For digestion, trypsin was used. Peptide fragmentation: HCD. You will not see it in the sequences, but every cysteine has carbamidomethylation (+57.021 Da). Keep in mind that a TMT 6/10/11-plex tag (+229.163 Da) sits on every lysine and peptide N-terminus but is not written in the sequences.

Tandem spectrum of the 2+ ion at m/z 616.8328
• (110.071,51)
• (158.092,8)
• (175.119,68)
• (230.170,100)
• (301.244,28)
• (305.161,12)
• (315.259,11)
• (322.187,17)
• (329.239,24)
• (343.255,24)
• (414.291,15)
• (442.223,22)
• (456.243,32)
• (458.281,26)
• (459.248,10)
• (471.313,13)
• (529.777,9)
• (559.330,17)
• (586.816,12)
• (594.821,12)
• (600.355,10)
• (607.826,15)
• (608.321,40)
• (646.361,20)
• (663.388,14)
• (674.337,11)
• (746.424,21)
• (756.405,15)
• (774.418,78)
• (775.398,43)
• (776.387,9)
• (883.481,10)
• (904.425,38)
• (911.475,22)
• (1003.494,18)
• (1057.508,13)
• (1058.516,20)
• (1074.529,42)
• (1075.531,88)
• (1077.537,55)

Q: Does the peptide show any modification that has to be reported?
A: None.

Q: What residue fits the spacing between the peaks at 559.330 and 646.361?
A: The gap is 87.031, which matches serine (S), residue mass 87.032.

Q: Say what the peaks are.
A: immonium H 110.071; y1-NH3 158.092; y1 175.119; intact tag 230.170; a1 301.244; y2-NH3 305.161; y2 322.187; b1 329.239; y3-NH3 442.223; b6^2 456.243; b2 458.281; y3 459.248; b7^2 529.777; b3 559.330; parent-H2O^2 607.826; parent-NH3^2 608.321; b4 646.361; y5 674.337; a5 746.424; b5-H2O 756.405; b5 774.418; a6 883.481; y7 904.425; b6 911.475

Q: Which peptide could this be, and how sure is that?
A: VETSQHFR
P(correct): 99%

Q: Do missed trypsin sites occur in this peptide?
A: None present.

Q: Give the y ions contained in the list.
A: y1, y2, y3, y5 and y7.

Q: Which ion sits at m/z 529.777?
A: The identity of the m/z 529.777 peak is b7^2: the first 7 residues (VETSQHF), charge 2+.

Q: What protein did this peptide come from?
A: Lamina-associated polypeptide 2, isoforms beta/delta/epsilon/gamma (Tmpo, Q61029, Mus musculus), residues 261 to 268.